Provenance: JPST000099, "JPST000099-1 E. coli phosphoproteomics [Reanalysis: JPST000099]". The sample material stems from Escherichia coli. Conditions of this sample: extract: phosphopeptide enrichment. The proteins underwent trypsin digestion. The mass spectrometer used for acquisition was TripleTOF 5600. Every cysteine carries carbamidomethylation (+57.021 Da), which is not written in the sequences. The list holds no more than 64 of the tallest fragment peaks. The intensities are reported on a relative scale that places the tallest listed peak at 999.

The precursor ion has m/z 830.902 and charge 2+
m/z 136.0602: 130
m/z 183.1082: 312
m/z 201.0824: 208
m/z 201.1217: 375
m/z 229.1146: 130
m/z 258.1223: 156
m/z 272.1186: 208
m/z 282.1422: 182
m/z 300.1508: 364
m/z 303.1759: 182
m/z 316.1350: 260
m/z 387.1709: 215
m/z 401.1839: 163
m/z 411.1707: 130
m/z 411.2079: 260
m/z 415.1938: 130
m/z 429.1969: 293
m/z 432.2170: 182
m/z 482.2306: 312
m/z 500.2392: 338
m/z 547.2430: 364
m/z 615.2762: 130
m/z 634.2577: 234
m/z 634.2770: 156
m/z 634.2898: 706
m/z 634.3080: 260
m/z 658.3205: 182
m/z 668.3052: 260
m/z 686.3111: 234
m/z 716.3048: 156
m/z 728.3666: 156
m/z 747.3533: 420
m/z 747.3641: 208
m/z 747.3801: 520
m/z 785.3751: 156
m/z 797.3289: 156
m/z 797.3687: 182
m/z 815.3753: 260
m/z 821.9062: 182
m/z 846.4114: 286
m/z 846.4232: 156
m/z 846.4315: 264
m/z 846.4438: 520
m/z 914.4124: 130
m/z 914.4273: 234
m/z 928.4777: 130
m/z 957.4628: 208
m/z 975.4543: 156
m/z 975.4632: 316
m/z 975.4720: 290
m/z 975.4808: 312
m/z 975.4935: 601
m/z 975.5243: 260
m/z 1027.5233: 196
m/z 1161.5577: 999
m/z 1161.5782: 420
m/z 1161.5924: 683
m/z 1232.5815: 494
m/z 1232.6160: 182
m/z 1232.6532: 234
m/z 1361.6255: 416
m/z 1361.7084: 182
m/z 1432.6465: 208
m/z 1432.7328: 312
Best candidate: EVAEAWEVLSDEQR
Conf.: 0.99
PTMs: none
Chemical formula: C71H109N19O27
Theoretical neutral mass: 1659.7740 Da
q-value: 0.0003
Protein match: Curved DNA-binding protein (cbpA, Q7AFV7)
Measured neutral mass: 1659.789 Da
Order not fixed by the main ion series: E1-V2, Q13-R14
Interpreted peaks:
m/z 136.0602: 130 <none>
m/z 183.1082: 312 <none>
m/z 201.0824: 208 <none>
m/z 201.1217: 375 <a2>
m/z 229.1146: 130 <b2>
m/z 258.1223: 156 <none>
m/z 272.1186: 208 <none>
m/z 282.1422: 182 <b3-H2O>
m/z 300.1508: 364 <b3>
m/z 303.1759: 182 <y2>
m/z 316.1350: 260 <none>
m/z 387.1709: 215 <none>
m/z 401.1839: 163 <none>
m/z 411.1707: 130 <none>
m/z 411.2079: 260 <none>
m/z 415.1938: 130 <y3-NH3>
m/z 429.1969: 293 <b4>
m/z 432.2170: 182 <y3>
m/z 482.2306: 312 <b5-H2O>
m/z 500.2392: 338 <b5>
m/z 547.2430: 364 <y4>
m/z 615.2762: 130 <none>
m/z 634.2577: 234 <none>
m/z 634.2770: 156 <y5>
m/z 634.2898: 706 <none>
m/z 634.3080: 260 <none>
m/z 658.3205: 182 <a6>
m/z 668.3052: 260 <b6-H2O>
m/z 686.3111: 234 <b6>
m/z 716.3048: 156 <none>
m/z 728.3666: 156 <none>
m/z 747.3533: 420 <none>
m/z 747.3641: 208 <y6>
m/z 747.3801: 520 <none>
m/z 785.3751: 156 <none>
m/z 797.3289: 156 <none>
m/z 797.3687: 182 <none>
m/z 815.3753: 260 <none>
m/z 821.9062: 182 <none>
m/z 846.4114: 286 <none>
m/z 846.4232: 156 <none>
m/z 846.4315: 264 <y7>
m/z 846.4438: 520 <none>
m/z 914.4124: 130 <none>
m/z 914.4273: 234 <b8>
m/z 928.4777: 130 <none>
m/z 957.4628: 208 <y8-H2O>
m/z 975.4543: 156 <none>
m/z 975.4632: 316 <none>
m/z 975.4720: 290 <y8>
m/z 975.4808: 312 <none>
m/z 975.4935: 601 <none>
m/z 975.5243: 260 <none>
m/z 1027.5233: 196 <b9>
m/z 1161.5577: 999 <y9>
m/z 1161.5782: 420 <none>
m/z 1161.5924: 683 <none>
m/z 1232.5815: 494 <y10>
m/z 1232.6160: 182 <none>
m/z 1232.6532: 234 <none>
m/z 1361.6255: 416 <y11>
m/z 1361.7084: 182 <none>
m/z 1432.6465: 208 <y12>
m/z 1432.7328: 312 <none>